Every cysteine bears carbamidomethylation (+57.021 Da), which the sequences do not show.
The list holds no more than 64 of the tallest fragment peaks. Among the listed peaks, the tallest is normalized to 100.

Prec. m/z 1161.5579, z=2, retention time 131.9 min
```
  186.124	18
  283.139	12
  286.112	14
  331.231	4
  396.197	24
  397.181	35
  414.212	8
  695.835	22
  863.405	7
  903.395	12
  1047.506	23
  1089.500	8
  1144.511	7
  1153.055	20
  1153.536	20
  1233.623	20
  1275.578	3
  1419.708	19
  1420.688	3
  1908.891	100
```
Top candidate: GGNGKPNYDSVSVALCEQDLAK - 90%
Mods: only the fixed ones; Formula: C97H156N28O36S; Error: +2.4 ppm; Intensity explained: 83%; Organism: Pseudomonas putida; Precursor neutral mass: 2321.101 Da
Fragment annotation:
```
  186.124	18 int GK
  283.139	12 ?
  286.112	14 b4+
  331.231	4 y3+
  396.197	24 b5-H2O+
  397.181	35 b5-NH3+
  414.212	8 b5+
  695.835	22 ?
  863.405	7 y7+
  903.395	12 b9+
  1047.506	23 y9+
  1089.500	8 b11+
  1144.511	7 ?
  1153.055	20 prec-NH3++
  1153.536	20 ?
  1233.623	20 y11+
  1275.578	3 b13+
  1419.708	19 y13+
  1420.688	3 ?
  1908.891	100 y17+
```

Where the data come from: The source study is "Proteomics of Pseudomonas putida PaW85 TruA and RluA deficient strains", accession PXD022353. The sample comes from Pseudomonas putida KT2440. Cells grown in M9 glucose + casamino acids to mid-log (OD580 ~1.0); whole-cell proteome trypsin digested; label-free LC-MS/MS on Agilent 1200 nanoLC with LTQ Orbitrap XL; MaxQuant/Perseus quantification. Recorded for this sample: strain: PaW85 (KT2440 isogenic); material: whole cells; genotype: truA deletion; medium: M9 glucose + casamino acids; time: mid-log phase. Digestion of the proteins employed trypsin. The mass spectrometer was LTQ Orbitrap XL.